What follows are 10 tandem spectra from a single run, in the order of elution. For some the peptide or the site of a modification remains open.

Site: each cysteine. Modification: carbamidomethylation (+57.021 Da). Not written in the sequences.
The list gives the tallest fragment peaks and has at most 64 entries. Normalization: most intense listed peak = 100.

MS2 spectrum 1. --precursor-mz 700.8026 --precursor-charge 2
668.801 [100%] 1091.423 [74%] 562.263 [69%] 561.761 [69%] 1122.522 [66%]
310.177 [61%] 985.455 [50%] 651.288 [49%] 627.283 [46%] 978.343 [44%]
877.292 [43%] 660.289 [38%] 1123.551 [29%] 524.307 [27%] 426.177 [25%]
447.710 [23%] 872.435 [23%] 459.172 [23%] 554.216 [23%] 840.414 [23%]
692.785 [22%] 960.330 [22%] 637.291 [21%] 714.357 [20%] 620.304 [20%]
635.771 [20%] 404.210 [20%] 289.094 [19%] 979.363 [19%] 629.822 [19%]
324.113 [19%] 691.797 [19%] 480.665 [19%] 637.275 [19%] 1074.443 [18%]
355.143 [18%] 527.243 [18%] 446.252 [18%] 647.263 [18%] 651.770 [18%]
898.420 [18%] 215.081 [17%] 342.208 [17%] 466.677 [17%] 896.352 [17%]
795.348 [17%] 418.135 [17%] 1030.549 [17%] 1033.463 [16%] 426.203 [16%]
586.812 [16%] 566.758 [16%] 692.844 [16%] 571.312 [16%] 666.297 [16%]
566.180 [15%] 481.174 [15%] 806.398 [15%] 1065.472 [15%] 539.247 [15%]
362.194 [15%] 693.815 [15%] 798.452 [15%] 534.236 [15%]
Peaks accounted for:
y2 +YK: 310.177
y4 +TL: 524.307
y7 +NME: 898.420
y8 +S: 985.455
y9 +H: 1122.522
y9^2: 561.761
y10^2 +M: 627.283
b7: 877.292
b8 +T: 978.343
b9 +L: 1091.423
b2-64: 215.081
b8-18: 960.330
b8-18^2: 480.665
parent-64^2: 668.801
parent-18^2: 691.797
y9^2 M+1: 562.263
Peptide: M(+15.99)MHSNMETLYK [likely, 80%]; alternatively MM(+15.99)HSNMETLYK [long shot, 15%]

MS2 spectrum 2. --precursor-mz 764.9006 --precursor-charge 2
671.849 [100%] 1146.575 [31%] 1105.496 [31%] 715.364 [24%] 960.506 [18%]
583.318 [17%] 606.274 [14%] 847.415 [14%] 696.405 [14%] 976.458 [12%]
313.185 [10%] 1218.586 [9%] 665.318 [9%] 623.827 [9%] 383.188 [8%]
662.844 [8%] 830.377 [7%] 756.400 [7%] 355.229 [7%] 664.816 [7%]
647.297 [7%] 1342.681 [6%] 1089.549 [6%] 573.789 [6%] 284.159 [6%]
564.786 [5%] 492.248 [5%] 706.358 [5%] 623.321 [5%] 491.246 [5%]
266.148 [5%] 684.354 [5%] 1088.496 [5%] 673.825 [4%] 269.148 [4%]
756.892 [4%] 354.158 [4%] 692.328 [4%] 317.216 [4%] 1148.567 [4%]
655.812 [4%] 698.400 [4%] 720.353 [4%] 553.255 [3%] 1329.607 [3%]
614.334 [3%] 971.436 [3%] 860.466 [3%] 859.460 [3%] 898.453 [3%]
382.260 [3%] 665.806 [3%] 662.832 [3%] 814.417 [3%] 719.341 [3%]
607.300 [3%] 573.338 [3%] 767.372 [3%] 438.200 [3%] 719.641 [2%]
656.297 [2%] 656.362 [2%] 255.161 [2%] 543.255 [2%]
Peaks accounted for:
y3 +GLK: 317.216
y5 +HE: 583.318
y6 +I: 696.405
y7 +Y: 859.460
y8 +T: 960.506
y9 +E: 1089.549
y10 +G: 1146.575
y10^2: 573.789
y11^2 +V: 623.321
y12 +P: 1342.681
y12^2: 671.849
y13^2 +S: 715.364
b3 +VSP: 284.159
y10-18^2: 564.786
y12-18^2: 662.844
y13-18^2: 706.358
b3-18: 266.148
internal-PVGE: 383.188
internal-YIHE: 543.255
internal-PVGETY: 647.297
y7 M+1: 860.466
Peptide: VSPVGETYIHEGLK [near certain, 99%]
Mods: none
Monoisotopic mass: 1527.7933 Da
Likely co-fragmented peptide: IAQLEEQLDNETK, 2+, precursor 765.88. Ions: b3 313.185, y4 491.246, b6 684.354, y7 847.415, y8 976.458, y9 1105.496

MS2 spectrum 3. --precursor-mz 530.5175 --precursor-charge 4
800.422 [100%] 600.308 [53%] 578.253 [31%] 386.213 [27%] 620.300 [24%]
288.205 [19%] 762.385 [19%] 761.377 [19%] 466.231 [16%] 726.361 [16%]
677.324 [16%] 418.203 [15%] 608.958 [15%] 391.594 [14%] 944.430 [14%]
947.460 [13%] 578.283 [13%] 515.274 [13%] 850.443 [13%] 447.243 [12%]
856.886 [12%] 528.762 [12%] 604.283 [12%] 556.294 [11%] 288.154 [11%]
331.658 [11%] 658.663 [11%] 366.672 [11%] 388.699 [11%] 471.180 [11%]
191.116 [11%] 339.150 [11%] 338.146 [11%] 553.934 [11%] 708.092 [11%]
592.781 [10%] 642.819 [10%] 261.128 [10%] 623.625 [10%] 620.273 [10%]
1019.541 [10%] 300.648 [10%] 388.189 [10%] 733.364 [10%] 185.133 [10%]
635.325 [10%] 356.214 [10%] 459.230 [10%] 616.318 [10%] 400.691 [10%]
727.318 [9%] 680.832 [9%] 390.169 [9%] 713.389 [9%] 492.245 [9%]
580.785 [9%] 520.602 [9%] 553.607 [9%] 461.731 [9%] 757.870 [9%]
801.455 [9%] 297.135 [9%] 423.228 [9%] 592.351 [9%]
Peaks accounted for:
y4^2: 261.128
y5 +G: 578.253
y6 +V: 677.324
y9^2 +LEH: 528.762
y14^2: 761.377
y15^3 +H: 553.607
y17^3 +AE: 620.300
b7: 726.361
b14-18^2: 762.385
Peptide: FIAEHGASHLLEHVGQMDK [very likely, 90%]
Mods: none
Monoisotopic mass: 2118.0317 Da

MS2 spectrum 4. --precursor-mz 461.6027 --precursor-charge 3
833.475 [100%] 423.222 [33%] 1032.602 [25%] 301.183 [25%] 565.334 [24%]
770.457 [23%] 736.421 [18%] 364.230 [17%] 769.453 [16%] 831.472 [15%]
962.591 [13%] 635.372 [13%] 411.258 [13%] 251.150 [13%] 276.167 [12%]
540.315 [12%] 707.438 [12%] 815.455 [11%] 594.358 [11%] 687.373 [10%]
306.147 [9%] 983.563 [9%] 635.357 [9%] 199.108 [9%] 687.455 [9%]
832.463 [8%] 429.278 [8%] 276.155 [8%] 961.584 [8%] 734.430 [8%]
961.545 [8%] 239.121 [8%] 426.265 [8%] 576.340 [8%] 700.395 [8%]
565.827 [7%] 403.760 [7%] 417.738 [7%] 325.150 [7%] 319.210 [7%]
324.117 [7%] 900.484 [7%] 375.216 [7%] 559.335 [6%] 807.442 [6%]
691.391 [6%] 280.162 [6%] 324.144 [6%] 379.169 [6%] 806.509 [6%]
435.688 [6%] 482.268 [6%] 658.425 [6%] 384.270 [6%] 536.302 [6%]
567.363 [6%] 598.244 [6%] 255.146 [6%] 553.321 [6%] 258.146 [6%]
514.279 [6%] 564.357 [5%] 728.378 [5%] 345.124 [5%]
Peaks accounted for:
y2 +EK: 276.155
y3 +F: 423.222
y4 +L: 536.302
y5 +V: 635.372
y6 +T: 736.421
y7 +P: 833.475
y8 +K: 961.584
y9 +A: 1032.602
y10^2 +P: 565.334
y2-18: 258.146
y7-18: 815.455
internal-PTVL: 411.258
internal-PAKPTV: 594.358
internal-PTVLFE: 687.373
Peptide: GPVPAKPTVLFEK [near certain, 99%]
Mods: none
Monoisotopic mass: 1381.7969 Da

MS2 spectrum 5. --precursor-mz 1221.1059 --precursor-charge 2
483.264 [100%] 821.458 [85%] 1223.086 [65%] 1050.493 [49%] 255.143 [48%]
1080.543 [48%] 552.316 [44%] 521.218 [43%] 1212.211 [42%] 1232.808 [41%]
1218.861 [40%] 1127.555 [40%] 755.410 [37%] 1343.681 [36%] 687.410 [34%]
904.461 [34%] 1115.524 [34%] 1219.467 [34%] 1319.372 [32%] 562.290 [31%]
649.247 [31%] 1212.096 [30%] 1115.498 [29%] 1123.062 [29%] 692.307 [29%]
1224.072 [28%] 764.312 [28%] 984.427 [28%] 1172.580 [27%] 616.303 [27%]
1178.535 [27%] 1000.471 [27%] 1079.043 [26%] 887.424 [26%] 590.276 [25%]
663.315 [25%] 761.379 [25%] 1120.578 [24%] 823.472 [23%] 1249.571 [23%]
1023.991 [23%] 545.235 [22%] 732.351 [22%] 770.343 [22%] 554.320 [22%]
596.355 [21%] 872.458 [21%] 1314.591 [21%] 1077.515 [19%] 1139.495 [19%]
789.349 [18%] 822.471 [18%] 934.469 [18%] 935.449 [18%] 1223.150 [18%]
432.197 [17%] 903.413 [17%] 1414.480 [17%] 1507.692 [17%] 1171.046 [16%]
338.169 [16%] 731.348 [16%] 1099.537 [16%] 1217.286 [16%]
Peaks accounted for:
y4: 483.264
y5 +L: 596.355
y7 +PQ: 821.458
y20^2: 1123.062
b6: 616.303
b7 +D: 731.348
b9 +GV: 887.424
b10 +Y: 1050.493
b11 +Q: 1178.535
b12 +A: 1249.571
y2-17: 255.143
y16-18^2: 904.461
b8-18: 770.343
parent-18^2: 1212.096
Peptide: VPANYADGVYQALEEPQLPNPR [very likely, 85%]
Mods: none
Monoisotopic mass: 2440.2023 Da

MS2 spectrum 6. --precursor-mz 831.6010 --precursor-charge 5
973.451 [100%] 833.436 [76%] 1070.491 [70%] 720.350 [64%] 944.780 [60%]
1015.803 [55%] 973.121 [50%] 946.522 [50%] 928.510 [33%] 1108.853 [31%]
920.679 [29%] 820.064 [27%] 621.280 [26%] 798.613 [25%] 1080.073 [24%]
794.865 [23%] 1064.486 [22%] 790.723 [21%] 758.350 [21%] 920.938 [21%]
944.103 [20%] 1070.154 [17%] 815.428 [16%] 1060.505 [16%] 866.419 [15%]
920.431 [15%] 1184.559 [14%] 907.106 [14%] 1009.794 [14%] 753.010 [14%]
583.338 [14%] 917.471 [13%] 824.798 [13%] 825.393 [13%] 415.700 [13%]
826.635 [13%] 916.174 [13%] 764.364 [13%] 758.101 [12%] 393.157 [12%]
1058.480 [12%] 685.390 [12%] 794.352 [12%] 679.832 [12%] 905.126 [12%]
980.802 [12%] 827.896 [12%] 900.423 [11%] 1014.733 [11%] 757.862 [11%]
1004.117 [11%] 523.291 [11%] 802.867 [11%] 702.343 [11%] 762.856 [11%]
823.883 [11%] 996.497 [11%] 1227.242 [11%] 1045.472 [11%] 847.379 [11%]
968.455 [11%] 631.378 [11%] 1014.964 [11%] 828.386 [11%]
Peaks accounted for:
y14^2: 866.419
y23^3: 944.103
y25^3 +QS: 1015.803
y26^3 +Y: 1070.154
b6: 720.350
b7 +L: 833.436
b8 +L: 946.522
b24^3: 973.121
b26^3 +HH: 1064.486
b6-18: 702.343
b7-18: 815.428
b8-18: 928.510
b24^3 M+1: 973.451
Peptide: VYTLQDLLYQSDCVSLHCNLNEHNHHLINDFTIK [toss-up, 60%]

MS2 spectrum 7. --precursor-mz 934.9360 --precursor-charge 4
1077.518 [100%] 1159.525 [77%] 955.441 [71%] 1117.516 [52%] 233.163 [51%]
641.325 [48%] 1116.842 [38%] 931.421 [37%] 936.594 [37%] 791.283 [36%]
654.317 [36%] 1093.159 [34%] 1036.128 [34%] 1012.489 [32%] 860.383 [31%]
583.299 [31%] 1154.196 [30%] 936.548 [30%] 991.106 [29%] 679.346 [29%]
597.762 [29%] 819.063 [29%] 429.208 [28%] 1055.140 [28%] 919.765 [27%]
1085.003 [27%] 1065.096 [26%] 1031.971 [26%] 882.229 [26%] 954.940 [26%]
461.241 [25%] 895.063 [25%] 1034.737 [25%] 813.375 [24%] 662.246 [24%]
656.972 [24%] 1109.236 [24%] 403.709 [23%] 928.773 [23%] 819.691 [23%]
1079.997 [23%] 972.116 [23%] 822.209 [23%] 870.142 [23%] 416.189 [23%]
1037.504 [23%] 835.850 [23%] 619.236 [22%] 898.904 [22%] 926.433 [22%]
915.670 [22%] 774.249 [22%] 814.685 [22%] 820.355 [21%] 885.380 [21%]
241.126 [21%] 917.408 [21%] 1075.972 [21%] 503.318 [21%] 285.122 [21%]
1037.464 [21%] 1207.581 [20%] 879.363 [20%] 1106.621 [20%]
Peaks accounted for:
y5: 641.325
y8 +EGQ: 955.441
y16^2: 954.940
y18^2 +FI: 1085.003
y25^3: 1036.128
y26^3 +G: 1055.140
y29^3 +EAL: 1159.525
b4: 461.241
b11^2: 654.317
b18^2: 1079.997
b9-18: 1037.504
a2: 233.163
Peptide: FIEALGHTWHDTCFICAVCHVNLEGQPFYSK [very likely, 90%]
Mods: only the fixed ones
Monoisotopic mass: 3735.7061 Da

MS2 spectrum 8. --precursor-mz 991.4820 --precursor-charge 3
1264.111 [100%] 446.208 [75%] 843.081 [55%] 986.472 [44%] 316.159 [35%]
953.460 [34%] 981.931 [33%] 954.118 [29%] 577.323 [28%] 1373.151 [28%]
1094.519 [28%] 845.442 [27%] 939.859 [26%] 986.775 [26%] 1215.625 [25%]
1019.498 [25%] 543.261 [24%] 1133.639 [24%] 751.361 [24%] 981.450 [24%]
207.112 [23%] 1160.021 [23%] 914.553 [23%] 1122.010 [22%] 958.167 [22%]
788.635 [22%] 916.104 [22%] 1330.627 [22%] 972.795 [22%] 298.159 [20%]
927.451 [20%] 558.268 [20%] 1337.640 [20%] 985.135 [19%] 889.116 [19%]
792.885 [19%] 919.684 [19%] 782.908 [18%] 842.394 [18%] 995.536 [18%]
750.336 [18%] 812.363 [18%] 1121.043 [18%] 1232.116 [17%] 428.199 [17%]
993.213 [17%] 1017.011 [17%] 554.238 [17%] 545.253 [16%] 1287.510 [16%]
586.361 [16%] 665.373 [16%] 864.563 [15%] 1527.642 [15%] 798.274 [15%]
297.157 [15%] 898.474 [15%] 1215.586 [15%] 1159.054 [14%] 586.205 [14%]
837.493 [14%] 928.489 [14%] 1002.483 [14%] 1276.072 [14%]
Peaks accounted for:
y5: 586.361
y9: 914.553
y18^2: 981.450
y20^2 +LI: 1094.519
y21^2 +E: 1159.054
y22^2 +L: 1215.586
y23^2 +P: 1264.111
y25^2 +SM: 1373.151
b4: 446.208
b5 +P: 543.261
b8 +LEL: 898.474
y23-64^2: 1232.116
b3-18: 297.157
b4-18: 428.199
Peptide: NLSMPLELICSDEHM(+15.99)QGSGSLAQAVIR [very likely, 90%]
Mods: oxidation on M15
Monoisotopic mass: 2971.4202 Da

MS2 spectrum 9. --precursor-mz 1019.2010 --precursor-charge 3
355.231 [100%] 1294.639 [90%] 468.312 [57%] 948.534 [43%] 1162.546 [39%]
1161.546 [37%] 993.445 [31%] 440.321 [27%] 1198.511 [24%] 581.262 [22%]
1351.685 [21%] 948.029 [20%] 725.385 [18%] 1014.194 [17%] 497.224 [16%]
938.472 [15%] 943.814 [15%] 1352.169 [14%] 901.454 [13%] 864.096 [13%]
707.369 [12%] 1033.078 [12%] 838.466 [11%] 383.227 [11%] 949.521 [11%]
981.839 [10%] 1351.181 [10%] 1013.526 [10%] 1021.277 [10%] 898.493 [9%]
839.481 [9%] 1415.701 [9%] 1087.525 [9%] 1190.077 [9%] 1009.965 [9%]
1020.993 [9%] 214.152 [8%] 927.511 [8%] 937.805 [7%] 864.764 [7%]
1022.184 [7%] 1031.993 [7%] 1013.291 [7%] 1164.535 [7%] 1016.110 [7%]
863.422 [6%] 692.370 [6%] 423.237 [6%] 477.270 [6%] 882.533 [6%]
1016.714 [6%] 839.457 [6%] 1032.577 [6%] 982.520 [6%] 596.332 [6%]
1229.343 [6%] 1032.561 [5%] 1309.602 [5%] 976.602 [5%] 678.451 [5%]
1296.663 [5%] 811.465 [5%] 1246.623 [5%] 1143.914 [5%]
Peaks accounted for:
y3 +FTR: 423.237
y8: 993.445
y8^2: 497.224
y10 +PA: 1161.546
y10^2: 581.262
y18^2: 1087.525
y22^2: 1294.639
y23^2 +L: 1351.181
b3 +LLQ: 355.231
b4 +L: 468.312
b6 +PL: 678.451
b8 +GF: 882.533
b15^2: 898.493
b16^2 +V: 948.029
a4: 440.321
parent-17^3: 1013.526
b16^2 M+1: 948.534
y10 M+1: 1162.546
y23^2 M+1: 1351.685
Peptide: LLQLPLGFLYVHHTYVPAPPCTDFTR [very likely, 90%]
Mods: only the fixed ones
Monoisotopic mass: 3054.5790 Da

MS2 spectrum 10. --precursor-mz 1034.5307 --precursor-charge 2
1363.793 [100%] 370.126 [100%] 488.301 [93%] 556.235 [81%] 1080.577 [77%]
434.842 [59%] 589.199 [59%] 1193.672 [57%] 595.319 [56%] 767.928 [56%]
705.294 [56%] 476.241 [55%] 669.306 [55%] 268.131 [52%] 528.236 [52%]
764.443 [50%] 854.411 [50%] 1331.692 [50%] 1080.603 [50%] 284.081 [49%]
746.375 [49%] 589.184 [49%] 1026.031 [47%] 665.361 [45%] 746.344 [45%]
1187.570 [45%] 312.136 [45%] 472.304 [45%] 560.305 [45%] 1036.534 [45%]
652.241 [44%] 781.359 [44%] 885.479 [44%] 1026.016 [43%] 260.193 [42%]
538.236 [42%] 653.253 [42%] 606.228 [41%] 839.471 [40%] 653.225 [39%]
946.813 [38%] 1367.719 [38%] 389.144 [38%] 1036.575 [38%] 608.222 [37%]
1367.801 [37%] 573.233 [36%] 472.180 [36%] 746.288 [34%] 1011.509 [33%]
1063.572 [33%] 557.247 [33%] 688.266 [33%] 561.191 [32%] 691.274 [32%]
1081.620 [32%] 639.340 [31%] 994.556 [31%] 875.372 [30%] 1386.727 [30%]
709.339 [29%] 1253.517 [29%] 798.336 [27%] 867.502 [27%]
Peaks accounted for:
y2 +IK: 260.193
y4 +EV: 488.301
y6 +YL: 764.443
y9 +SQT: 1080.603
y10 +L: 1193.672
y12 +GL: 1363.793
b6: 606.228
b7 +V: 705.294
y9-17: 1063.572
b6-17: 589.199
b7-17: 688.266
parent-17^2: 1026.016
Peptide: NGESMSVGLLSQTYLEVIK [very likely, 90%]
Mods: none
Monoisotopic mass: 2067.0558 Da

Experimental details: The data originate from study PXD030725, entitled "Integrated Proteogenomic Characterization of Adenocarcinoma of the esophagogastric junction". The sample was taken from Homo sapiens. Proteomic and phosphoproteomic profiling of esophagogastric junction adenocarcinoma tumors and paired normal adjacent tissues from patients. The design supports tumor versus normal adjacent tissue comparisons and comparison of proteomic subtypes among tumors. Recorded for this sample: material: esophagogastric junction tissue. Proteolysis was carried out with trypsin. Run on autoflex.